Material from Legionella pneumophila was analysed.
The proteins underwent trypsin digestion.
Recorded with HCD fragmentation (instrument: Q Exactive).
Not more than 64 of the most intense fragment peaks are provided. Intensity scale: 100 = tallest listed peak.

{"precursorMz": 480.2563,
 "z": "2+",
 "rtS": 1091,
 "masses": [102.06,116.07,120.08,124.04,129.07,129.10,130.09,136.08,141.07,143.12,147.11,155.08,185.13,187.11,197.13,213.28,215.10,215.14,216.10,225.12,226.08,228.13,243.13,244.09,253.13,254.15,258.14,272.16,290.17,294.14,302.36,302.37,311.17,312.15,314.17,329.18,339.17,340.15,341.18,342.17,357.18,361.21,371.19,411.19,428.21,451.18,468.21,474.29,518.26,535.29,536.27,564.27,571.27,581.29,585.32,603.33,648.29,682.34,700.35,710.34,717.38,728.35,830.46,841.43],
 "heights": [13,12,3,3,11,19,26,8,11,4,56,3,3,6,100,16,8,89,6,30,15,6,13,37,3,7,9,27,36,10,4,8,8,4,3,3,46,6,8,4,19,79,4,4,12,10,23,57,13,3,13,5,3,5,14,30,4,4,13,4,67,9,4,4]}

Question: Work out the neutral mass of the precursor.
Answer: Multiplying (m/z − 1.00728) by 2 gives a neutral mass of 958.498 Da.

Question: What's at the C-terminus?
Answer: Lysine (K)

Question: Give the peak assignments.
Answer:
| m/z | ion |
|---|---|
| 147.11 | y1 |
| 290.17 | y2 |
| 361.21 | y3 |
| 474.29 | y4 |
| 603.33 | y5 |
| 717.38 | y6 |
| 830.46 | y7 |
| 243.13 | b2 |
| 357.18 | b3 |
| 129.10 | y1-H2O |
| 130.09 | y1-NH3 |
| 272.16 | y2-H2O |
| 585.32 | y5-H2O |
| 700.35 | y6-NH3 |
| 225.12 | b2-H2O |
| 339.17 | b3-H2O |
| 340.15 | b3-NH3 |
| 468.21 | b4-H2O |
| 581.29 | b5-H2O |
| 102.06 | a1 |
| 215.14 | a2 |
| 329.18 | a3 |
| 185.13 | int. LA |
| 187.11 | int. AE(me)-CO |
| 215.10 | int. AE(me) |
| 216.10 | int. NE-CO |
| 226.08 | int. NE-H2O |
| 228.13 | int. LN |
| 244.09 | int. NE |
| 314.17 | int. ELA |
| 428.21 | int. NELA |

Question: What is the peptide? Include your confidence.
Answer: ELNELAE(me)K
Certainty: fairly high, 90%

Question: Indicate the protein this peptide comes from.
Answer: Universal stress protein (uspA, A0A130PQU0), residues 67 to 74 (other genes whose proteins hold it: 1).

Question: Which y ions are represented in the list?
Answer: y1, y2, y3, y4, y5, y6 and y7.

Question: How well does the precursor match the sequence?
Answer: The error is +1.0 ppm, given a calculated m/z of 480.2558.